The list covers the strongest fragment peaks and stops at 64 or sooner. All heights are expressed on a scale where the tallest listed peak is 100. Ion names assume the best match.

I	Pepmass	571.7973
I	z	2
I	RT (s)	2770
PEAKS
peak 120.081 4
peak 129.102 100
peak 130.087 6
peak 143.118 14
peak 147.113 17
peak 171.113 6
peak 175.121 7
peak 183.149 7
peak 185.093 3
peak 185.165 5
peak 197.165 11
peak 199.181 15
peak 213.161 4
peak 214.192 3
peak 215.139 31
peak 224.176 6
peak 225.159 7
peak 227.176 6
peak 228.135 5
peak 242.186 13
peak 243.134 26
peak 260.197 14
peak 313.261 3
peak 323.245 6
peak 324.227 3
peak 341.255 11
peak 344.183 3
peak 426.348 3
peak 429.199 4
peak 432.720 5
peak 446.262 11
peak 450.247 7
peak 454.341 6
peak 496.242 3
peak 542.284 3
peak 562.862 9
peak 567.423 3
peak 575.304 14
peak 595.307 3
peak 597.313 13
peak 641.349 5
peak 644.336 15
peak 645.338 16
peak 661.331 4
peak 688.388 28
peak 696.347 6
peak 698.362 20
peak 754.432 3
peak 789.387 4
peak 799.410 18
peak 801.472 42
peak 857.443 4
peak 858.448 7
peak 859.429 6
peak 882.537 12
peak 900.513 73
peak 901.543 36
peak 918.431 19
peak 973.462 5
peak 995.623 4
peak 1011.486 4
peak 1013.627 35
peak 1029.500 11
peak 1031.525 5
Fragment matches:
y1+: 175.12
y3+: 450.25
y4+: 597.31
y5+: 698.36
y6+: 799.41
y8+: 1029.50
b2+: 243.13
b3+: 344.18
y8-H2O+: 1011.49
a2+: 215.14
Imm-F: 120.08
Best match: LETTTFFQR (very strong, 99%)
Formula: C52H79N13O16
Calculated monoisotopic mass: 1141.5768 Da
Explained intensity: 18%
Bond coverage: 7 of 8
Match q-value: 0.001
Protein's organism: Mus musculus
Neutral mass: 1141.580 Da
Stretches of unproven order: F7-Q8

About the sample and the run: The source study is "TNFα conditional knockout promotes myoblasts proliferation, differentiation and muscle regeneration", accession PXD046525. The sample derives from Mus musculus. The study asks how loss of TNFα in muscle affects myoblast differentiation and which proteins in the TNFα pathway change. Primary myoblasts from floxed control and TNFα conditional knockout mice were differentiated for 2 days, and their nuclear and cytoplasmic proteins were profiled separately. Digestion protease: trypsin. The instrument was Orbitrap Exploris 480, and the fragmentation method was HCD.